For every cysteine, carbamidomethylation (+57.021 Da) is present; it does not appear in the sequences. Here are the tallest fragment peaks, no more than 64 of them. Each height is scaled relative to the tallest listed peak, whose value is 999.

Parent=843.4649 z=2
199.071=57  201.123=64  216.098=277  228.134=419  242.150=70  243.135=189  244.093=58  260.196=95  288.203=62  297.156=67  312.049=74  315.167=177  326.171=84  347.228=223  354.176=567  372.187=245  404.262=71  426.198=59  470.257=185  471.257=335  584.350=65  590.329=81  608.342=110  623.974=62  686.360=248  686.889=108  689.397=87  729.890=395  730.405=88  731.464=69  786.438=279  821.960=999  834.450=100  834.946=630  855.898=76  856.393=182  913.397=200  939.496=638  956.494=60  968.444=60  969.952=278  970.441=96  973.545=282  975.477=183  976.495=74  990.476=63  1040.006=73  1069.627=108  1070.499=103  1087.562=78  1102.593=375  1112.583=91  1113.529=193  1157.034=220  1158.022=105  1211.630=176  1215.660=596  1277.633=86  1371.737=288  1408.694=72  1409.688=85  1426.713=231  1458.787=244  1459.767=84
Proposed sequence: [+43.0058]-ALSGVLEQDRVQSLK - firm
PTMs: carbamylation on the N-terminus
Elemental formula: C71H124N22O25
Calculated mass: 1684.9108 Da
Precursor error: +2.6 ppm
Cleavages seen: 11 of 14
From protein: HBS1-like protein (HBS1L, Q9Y450)
Protein's organism: Homo sapiens
Peak assignments:
precursor-NH3(2+): 834.95
y10: 1215.66
b4-H2O: 354.18
b2: 228.13
y13(2+): 729.89
y9: 1102.59
b5: 471.26
y12: 1371.74
y8: 973.55
y14(2+): 786.44
int. QS: 216.10
b4: 372.19
y13: 1458.79
b13: 1426.71
y3: 347.23
int. LE: 243.14
int. VLEQ: 470.26
b3: 315.17
b11: 1211.63
y10(2+): 608.34
precursor-H2O(2+): 834.45
y2: 260.20
b10: 1112.58
b13-NH3: 1409.69
b13-H2O: 1408.69
b3-H2O: 297.16
b6: 584.35
int. LS: 201.12
int. QD: 244.09

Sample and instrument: The sample analysed here came from Homo sapiens. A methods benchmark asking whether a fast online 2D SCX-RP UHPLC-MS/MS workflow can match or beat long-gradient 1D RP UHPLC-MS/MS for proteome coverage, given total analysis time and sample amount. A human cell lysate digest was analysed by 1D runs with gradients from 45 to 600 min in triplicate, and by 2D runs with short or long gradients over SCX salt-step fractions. The enzyme used for digestion was trypsin. Precursor fragmentation: HCD.